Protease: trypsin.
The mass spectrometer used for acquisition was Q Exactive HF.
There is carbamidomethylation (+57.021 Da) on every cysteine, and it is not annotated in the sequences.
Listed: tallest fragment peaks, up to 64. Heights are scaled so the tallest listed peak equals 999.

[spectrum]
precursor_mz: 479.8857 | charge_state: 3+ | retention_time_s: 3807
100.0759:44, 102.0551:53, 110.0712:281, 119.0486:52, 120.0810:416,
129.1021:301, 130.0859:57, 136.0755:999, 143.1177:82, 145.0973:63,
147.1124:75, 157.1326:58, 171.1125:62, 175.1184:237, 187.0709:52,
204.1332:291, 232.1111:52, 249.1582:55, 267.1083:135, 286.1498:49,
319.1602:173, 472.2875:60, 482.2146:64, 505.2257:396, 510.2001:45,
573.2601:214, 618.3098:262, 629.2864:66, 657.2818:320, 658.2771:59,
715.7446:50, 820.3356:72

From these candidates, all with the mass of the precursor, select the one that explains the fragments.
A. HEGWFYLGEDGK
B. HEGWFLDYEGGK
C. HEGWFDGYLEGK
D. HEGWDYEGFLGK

Answer: A

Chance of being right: 99%
Peaks accounted for:
ion	m/z
y1	147.1124
y2	204.1332
y3	319.1602
y5	505.2257
y6	618.3098
b2	267.1083
b4	510.2001
b5	657.2818
b6	820.3356
y1-18	129.1021
y1-17	130.0859
a4	482.2146
int LG-28	143.1177
int LG	171.1125
int EG	187.0709
E immonium	102.0551
H immonium	110.0712
F immonium	120.0810
Y immonium	136.0755